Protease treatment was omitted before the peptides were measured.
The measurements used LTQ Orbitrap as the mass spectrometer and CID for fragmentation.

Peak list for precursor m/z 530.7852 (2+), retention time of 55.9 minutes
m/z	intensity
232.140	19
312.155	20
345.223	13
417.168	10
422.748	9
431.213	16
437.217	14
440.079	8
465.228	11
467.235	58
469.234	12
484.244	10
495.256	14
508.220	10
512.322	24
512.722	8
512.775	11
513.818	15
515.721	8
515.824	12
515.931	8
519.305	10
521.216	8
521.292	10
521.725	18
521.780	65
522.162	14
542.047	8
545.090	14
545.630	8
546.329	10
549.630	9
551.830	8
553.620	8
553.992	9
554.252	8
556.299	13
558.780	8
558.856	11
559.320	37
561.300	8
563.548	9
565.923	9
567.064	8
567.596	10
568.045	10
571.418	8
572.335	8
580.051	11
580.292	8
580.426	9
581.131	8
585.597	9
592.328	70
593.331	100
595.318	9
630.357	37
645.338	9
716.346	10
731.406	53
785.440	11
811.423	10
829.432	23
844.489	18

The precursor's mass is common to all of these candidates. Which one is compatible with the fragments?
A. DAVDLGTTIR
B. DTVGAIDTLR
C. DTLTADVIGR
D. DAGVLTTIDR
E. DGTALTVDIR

C (DTLTADVIGR).

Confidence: 0.99
Peak assignments: y2 at 232.140; y3 at 345.223; y5 at 559.320; y6 at 630.357; y7 at 731.406; y8 at 844.489; y8^2+ at 422.748; b4 at 431.213; b7 at 716.346; b8 at 829.432; b3-H2O at 312.155; b5-H2O at 484.244; b8-H2O at 811.423; precursor-H2O^2+ at 521.780